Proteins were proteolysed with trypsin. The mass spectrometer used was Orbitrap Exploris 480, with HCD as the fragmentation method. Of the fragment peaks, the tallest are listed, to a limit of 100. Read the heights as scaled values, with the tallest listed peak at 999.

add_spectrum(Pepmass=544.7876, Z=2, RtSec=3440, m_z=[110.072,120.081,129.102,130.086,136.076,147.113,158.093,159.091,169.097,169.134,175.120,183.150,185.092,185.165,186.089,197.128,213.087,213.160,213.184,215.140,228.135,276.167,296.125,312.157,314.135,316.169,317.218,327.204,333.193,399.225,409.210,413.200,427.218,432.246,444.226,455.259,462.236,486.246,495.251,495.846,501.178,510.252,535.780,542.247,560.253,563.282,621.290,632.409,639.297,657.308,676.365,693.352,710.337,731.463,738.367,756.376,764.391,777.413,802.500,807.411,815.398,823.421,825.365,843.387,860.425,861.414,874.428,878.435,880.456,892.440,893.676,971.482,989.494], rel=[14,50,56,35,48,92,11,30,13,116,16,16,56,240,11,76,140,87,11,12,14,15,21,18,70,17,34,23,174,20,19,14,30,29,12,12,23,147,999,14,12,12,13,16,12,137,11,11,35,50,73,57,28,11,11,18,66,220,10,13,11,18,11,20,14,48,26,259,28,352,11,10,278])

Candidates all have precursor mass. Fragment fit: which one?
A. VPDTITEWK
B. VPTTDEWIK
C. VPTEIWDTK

Answer: A
Compare the matched b and y ions: 13 for A, 6 for B and 6 for C.

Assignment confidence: near certain
Labelled peaks:
- 129.10: y1-H2O
- 130.09: y1-NH3
- 147.11: y1
- 159.09: Imm-W
- 169.13: a2
- 185.09: int. PD-CO
- 197.13: b2
- 213.09: int. PD
- 215.14: int. TI
- 296.13: int. PDT-H2O
- 312.16: b3
- 314.14: int. PDT
- 316.17: y2-NH3
- 333.19: y2
- 413.20: b4
- 427.22: int. PDTI
- 444.23: y3-H2O
- 462.24: y3
- 486.25: y8-H2O 2+
- 495.25: y8 2+
- 535.78: precursor-H2O 2+
- 563.28: y4
- 657.31: int. PDTITE
- 676.37: y5
- 738.37: b7-H2O
- 756.38: b7
- 777.41: y6
- 874.43: y7-H2O
- 892.44: y7
- 971.48: y8-H2O
- 989.49: y8